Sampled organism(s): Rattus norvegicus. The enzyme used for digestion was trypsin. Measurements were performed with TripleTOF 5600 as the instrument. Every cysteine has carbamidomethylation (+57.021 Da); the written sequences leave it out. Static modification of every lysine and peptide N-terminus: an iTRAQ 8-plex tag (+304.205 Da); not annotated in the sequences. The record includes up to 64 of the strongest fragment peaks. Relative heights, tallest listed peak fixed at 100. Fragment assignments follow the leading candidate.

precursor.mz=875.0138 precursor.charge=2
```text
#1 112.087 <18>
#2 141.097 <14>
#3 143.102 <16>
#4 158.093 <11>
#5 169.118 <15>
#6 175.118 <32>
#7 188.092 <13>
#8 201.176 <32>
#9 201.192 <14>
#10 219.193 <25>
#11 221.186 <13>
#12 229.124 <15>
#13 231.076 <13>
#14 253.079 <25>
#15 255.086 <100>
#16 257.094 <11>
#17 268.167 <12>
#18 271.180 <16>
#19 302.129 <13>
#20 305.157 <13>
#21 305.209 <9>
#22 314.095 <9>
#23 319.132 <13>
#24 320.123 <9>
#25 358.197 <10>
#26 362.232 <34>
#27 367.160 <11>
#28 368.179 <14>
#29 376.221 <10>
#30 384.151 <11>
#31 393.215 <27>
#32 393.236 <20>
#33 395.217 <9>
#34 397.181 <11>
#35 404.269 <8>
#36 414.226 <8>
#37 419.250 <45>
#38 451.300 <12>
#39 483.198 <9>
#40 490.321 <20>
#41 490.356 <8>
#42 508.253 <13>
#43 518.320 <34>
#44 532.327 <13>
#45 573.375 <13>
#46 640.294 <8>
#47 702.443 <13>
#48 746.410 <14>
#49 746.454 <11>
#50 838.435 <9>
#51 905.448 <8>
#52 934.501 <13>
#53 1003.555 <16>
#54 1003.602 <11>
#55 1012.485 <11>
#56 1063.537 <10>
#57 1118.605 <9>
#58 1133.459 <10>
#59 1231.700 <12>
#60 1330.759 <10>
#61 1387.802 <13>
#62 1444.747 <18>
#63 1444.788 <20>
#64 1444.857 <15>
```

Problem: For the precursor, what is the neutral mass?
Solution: From (m/z − 1.00728) × 2 we get 1748.013 Da.

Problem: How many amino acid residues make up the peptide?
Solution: Residues: 14.

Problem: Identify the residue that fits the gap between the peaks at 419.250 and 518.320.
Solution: Gap: 99.070 | Match: valine (V) | Residue mass: 99.068

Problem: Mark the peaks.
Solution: 112.09 = immonium R-NH3, 158.09 = y1-NH3, 175.12 = y1, 271.18 = y2-NH3, 305.21 = intact tag, 362.23 = b1, 419.25 = b2, 490.32 = a3, 518.32 = b3, 573.38 = y5, 1063.54 = b8, 1118.61 = y10, 1231.70 = y11, 1330.76 = y12, 1387.80 = y13

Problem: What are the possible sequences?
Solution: GGVLDESTIATILR
Assignment confidence: high, 99%

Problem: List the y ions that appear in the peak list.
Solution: y1, y5, y10, y11, y12 and y13.

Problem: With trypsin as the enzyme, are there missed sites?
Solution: None were missed.

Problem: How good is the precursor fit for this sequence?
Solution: Against the calculated m/z of 875.0066, the error is +8.2 ppm.